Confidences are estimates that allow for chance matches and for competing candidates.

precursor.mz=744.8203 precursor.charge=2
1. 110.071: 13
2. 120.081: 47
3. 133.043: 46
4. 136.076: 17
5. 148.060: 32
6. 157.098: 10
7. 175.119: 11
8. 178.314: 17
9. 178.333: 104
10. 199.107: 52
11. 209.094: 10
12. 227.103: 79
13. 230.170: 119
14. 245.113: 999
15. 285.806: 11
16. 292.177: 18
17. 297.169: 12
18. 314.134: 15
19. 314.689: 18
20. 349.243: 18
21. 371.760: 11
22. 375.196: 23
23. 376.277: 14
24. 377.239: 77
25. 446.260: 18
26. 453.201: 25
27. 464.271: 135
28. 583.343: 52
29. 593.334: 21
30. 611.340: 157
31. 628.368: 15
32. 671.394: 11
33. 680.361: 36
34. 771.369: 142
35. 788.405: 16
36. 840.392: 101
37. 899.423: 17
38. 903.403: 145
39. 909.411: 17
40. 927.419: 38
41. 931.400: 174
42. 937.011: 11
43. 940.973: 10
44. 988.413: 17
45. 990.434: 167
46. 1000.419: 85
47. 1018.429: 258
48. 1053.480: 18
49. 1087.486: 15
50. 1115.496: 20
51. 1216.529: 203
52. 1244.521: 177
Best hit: [+229.1629]-FSFC[+57.0215]C[+57.0215]SPEPE (prob. 99%)
Modified residues: a TMT 6/10/11-plex tag on the N-terminus, carbamidomethylation on C4 and carbamidomethylation on C5
Elemental formula: C62[13C]4H94N13[15N]O21S2
Bond coverage: 8 of 9
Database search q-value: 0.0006
Protein: Sequestosome-1 (SQSTM1, Q13501)
Precursor neutral mass: 1487.626 Da
Peptide ends: one end was not made by the enzyme
Residues the ladder does not order: P7-E8
Fragment matches:
1. 110.071: 13 [?]
2. 120.081: 47 [Imm-F]
3. 133.043: 46 [Imm-C(cam)]
4. 136.076: 17 [?]
5. 148.060: 32 [y1]
6. 157.098: 10 [?]
7. 175.119: 11 [?]
8. 178.314: 17 [?]
9. 178.333: 104 [?]
10. 199.107: 52 [?]
11. 209.094: 10 [?]
12. 227.103: 79 [y2-H2O]
13. 230.170: 119 [whole tag]
14. 245.113: 999 [y2]
15. 285.806: 11 [?]
16. 292.177: 18 [?]
17. 297.169: 12 [?]
18. 314.134: 15 [int SPE]
19. 314.689: 18 [?]
20. 349.243: 18 [a1]
21. 371.760: 11 [?]
22. 375.196: 23 [?]
23. 376.277: 14 [?]
24. 377.239: 77 [b1]
25. 446.260: 18 [b2-H2O]
26. 453.201: 25 [y4-H2O]
27. 464.271: 135 [b2]
28. 583.343: 52 [a3]
29. 593.334: 21 [b3-H2O]
30. 611.340: 157 [b3]
31. 628.368: 15 [?]
32. 671.394: 11 [?]
33. 680.361: 36 [?]
34. 771.369: 142 [b4]
35. 788.405: 16 [?]
36. 840.392: 101 [?]
37. 899.423: 17 [?]
38. 903.403: 145 [a5]
39. 909.411: 17 [?]
40. 927.419: 38 [?]
41. 931.400: 174 [b5]
42. 937.011: 11 [?]
43. 940.973: 10 [?]
44. 988.413: 17 [?]
45. 990.434: 167 [a6]
46. 1000.419: 85 [b6-H2O]
47. 1018.429: 258 [b6]
48. 1053.480: 18 [?]
49. 1087.486: 15 [?]
50. 1115.496: 20 [?]
51. 1216.529: 203 [a8]
52. 1244.521: 177 [b8]

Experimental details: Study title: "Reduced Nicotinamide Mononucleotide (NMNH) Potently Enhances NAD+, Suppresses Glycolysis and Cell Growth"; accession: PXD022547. Derived from Homo sapiens. Sample conditions: material: cultured cells. Protein digestion was performed with trypsin. Run on Orbitrap Fusion Lumos, fragmented with HCD.